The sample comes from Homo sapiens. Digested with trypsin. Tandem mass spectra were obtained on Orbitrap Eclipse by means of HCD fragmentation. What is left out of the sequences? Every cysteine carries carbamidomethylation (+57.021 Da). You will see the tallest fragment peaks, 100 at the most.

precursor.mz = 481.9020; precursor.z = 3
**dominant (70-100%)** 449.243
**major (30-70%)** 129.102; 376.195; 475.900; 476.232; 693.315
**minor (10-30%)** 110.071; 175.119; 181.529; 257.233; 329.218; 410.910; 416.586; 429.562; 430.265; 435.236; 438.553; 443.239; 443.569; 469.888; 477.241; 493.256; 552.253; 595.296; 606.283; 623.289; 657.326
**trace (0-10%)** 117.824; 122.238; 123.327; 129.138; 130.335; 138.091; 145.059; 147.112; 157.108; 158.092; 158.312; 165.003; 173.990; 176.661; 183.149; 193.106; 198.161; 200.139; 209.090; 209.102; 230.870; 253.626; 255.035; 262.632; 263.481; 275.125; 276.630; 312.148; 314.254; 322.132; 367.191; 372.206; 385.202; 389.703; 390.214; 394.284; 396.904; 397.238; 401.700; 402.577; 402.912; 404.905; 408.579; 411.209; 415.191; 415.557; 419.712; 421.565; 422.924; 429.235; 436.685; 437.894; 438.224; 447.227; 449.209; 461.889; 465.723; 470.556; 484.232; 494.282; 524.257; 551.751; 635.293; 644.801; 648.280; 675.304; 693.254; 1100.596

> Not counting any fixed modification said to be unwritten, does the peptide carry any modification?
No reportable modification.

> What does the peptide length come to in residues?
12 residues long.

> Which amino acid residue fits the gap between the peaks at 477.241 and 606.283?
A difference of 129.042 is observed; it matches glutamate (E), residue mass 129.043.

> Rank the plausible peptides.
EREHAKSESSQR
Estimated confidence: secure
Other candidates: none close

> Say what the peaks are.
immonium H (110.07) | y1-H2O (157.11) | y1-NH3 (158.09) | y1 (175.12) | b4^2 (276.63) | b5^2 (312.15) | b6-H2O^2 (367.19) | b6^2 (376.20) | y7^2 (411.21) | b3 (415.19) | b7^2 (419.71) | precursor-H2O^3 (475.90) | precursor-H2O^3 M+1 (476.23) | y4 (477.24) | b8^2 (484.23) | a4 (524.26) | b4 (552.25) | a5 (595.30) | y5 (606.28) | b5 (623.29) | b11^2 (635.29) | y6-H2O (675.30) | y6 (693.32)

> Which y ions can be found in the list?
y1, y4, y5, y6 and y7.

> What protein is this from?
Serine/arginine-rich splicing factor 4 (SRSF4, Q08170), residues 414 to 425.

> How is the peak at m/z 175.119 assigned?
m/z 175.119 = y1; the last residue (R), charge 1+.